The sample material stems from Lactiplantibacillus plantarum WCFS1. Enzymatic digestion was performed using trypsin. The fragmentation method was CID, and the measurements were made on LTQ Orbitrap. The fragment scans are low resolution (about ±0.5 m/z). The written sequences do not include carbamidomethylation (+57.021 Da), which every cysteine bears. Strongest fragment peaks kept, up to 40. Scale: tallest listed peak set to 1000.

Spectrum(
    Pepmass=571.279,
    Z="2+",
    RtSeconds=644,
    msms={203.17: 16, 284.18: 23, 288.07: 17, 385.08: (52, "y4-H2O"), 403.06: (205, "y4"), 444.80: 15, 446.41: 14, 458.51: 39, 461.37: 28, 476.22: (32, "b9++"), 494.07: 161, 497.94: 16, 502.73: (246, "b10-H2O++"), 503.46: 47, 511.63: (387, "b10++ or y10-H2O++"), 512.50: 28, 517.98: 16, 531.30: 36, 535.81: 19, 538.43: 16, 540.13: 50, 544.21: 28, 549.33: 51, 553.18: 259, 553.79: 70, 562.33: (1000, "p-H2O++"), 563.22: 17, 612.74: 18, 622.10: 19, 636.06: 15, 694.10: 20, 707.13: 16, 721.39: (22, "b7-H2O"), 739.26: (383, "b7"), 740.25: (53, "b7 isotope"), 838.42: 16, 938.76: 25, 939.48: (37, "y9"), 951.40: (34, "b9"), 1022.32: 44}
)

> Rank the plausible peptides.
1. TTTIHNAPDAT, probability 99%

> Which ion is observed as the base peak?
The ion observed at m/z 562.33 is p-H2O++. It represents the whole peptide after loss of water.

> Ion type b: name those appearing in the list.
b7 and b9.